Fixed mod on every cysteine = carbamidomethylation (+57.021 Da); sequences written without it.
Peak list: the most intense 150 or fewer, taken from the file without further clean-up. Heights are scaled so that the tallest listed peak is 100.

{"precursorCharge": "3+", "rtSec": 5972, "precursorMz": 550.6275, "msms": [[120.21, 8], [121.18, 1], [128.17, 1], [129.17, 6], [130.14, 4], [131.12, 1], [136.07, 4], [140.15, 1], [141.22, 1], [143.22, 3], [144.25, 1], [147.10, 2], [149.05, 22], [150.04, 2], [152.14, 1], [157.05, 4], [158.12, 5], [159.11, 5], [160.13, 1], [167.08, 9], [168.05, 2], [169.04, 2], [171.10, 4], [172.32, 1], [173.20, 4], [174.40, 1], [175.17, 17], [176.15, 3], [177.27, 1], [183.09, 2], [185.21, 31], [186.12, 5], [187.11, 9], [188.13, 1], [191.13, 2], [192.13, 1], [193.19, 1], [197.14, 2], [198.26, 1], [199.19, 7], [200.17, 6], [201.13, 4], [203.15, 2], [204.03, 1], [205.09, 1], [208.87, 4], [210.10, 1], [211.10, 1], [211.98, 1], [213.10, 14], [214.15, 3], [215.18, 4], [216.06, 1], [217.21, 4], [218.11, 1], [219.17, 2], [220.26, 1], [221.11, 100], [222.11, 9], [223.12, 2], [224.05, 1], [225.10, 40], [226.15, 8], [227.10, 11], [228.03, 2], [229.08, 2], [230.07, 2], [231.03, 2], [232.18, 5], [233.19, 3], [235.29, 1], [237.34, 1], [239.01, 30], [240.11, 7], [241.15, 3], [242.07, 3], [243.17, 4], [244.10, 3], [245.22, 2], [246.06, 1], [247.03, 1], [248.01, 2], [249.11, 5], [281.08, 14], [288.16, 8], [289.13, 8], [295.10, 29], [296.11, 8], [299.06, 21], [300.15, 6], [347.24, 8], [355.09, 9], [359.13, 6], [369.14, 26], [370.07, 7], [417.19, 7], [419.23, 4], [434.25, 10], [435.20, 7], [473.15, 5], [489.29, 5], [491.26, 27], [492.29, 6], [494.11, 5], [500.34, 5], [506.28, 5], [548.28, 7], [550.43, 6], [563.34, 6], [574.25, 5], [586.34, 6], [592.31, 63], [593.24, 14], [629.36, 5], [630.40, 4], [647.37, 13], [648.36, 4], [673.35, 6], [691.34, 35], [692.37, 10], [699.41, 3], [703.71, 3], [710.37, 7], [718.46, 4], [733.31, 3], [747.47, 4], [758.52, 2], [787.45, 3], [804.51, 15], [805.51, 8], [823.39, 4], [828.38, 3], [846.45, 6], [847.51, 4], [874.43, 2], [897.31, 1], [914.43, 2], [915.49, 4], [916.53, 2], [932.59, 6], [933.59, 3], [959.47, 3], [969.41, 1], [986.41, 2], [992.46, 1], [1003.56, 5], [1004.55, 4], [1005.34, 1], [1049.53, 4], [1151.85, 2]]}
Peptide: VIADTFAQLVTGQMR (confidence 0.99)
Formula: C72H120N20O22S | Theoretical neutral mass: 1648.8607 Da | Mass error: -0.0 ppm | Explained intensity: 34% | Bonds covered: 10 of 14 | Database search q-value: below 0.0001 | Neutral mass: 1648.861 Da | Order not shown by the fragments: V1-I2, A3-T5, Q13-M14
Assigned peaks: 175.17 -> y1; 434.25 -> y3; 491.26 -> y4; 592.31 -> y5; 691.34 -> y6; 804.51 -> y7; 932.59 -> y8; 1003.56 -> y9; 213.10 -> b2; 500.34 -> b5; 647.37 -> b6; 718.46 -> b7; 846.45 -> b8; 959.47 -> b9; 158.12 -> y1-NH3; 289.13 -> y2-NH3; 417.19 -> y3-NH3; 574.25 -> y5-H2O; 629.36 -> b6-H2O; 185.21 -> a2; 120.21 -> Imm-F; 492.29 -> y4 isotope; 593.24 -> y5 isotope; 648.36 -> b6 isotope; 692.37 -> y6 isotope; 805.51 -> y7 isotope; 847.51 -> b8 isotope; 933.59 -> y8 isotope

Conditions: The specimen is from Mycolicibacterium smegmatis. Sample conditions: material: whole cells; medium: Middlebrook 7H9; time: mid-exponential phase (OD600 0.8); genotype: wild type. Proteolysis: trypsin. Measured on Orbitrap Fusion. The fragment scans are low resolution (about ±0.5 m/z).